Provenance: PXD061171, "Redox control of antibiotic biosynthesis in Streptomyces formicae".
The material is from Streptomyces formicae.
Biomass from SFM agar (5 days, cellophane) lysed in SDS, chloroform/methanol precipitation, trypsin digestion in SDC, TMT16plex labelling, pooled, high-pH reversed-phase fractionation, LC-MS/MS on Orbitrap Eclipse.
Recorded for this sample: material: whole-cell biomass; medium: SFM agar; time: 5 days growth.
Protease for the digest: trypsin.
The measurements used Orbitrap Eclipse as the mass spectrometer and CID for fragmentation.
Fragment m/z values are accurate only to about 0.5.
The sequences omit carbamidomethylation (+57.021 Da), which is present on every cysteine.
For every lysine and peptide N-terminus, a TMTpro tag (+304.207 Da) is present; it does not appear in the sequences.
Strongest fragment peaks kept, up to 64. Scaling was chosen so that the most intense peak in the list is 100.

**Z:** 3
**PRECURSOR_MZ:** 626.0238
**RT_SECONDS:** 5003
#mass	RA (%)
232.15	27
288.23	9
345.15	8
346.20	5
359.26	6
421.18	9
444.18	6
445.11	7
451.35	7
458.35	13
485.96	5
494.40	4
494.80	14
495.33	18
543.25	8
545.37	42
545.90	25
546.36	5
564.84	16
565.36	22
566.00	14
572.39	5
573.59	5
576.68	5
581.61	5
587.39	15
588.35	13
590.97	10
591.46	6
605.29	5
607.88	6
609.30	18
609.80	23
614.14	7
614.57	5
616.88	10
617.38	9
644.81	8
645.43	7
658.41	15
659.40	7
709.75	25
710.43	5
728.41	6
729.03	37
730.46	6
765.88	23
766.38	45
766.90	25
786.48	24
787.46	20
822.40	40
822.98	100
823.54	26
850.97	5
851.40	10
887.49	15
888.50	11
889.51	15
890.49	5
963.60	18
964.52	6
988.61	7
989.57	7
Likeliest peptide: LVAEGDVTGAAEILGR isolated at M+1, 90%; or QILLDTQGRDSGIR, 5%
Different peptides fit this precursor.
Molecular formula: C75[13C]7H140N20[15N]2O27; Backbone bonds with an ion: 9 of 15
Peak annotations (top candidate): y2 at 232.15, y3 at 345.15, y4 at 458.35, y5 at 587.39, y6 at 658.41, y8 at 786.48, y9 at 887.49, y9 2+ at 444.18, b6 at 889.51, b7 at 988.61, b8 2+ at 545.37, b10 2+ at 609.30, b13 2+ at 766.38, b14 2+ at 822.40, b15 2+ at 850.97, b9-H2O 2+ at 564.84, y6 13C at 659.40, b6 13C at 890.49